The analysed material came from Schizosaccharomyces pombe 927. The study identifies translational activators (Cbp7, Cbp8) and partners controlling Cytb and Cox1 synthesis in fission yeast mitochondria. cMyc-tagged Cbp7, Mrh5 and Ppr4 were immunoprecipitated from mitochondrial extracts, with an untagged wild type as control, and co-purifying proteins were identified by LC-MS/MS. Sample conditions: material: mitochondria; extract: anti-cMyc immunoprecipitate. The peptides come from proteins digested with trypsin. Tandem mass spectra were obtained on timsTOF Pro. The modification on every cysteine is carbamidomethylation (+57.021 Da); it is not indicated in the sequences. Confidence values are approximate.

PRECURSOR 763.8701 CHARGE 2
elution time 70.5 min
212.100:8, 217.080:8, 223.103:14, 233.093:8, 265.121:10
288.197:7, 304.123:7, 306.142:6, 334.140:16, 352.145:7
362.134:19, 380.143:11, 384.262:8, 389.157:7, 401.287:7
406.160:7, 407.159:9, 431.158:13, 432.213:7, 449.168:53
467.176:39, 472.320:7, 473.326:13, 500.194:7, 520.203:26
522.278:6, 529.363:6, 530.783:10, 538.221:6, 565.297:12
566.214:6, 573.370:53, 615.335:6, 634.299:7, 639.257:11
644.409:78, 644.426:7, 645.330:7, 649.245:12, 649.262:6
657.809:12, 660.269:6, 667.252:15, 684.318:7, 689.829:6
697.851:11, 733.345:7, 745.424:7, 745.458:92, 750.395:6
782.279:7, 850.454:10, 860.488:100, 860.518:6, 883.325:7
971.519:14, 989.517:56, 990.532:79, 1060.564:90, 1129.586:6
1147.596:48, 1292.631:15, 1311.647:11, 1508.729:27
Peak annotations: 401.287 y3 +ILR, 472.320 y4 +A, 573.370 y5 +T, 644.409 y6 +A, 745.458 y7 +T, 860.488 y8 +D, 989.517 y9 +E, 1060.564 y10 +A, 530.783 y10++, 1147.596 y11 +S, 217.080 b2 +DT, 380.143 b3 +Y, 467.176 b4 +S, 538.221 b5 +A, 667.252 b6 +E, 782.279 b7 +D, 883.325 b8 +T, 384.262 y3-NH3, 971.519 y9-H2O, 522.278 y10-NH3++, 1129.586 y11-H2O, 565.297 y11-H2O++, 1292.631 y12-H2O, 697.851 y13-NH3++, 362.134 b3-H2O, 449.168 b4-H2O, 520.203 b5-H2O, 649.245 b6-H2O, 352.145 a3, 639.257 a6
Candidates, best first:
  DTYSAEDTATAILR [almost certain]
Mods: none | Calculated mass: 1525.7260 Da | Explained intensity: 69% | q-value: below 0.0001 | From protein: Cell division cycle protein 48 (cdc48, Q9P3A7) | Species: Schizosaccharomyces pombe | Measured neutral mass: 1525.726 Da | Order taken from the database: D1-T2, I12-R14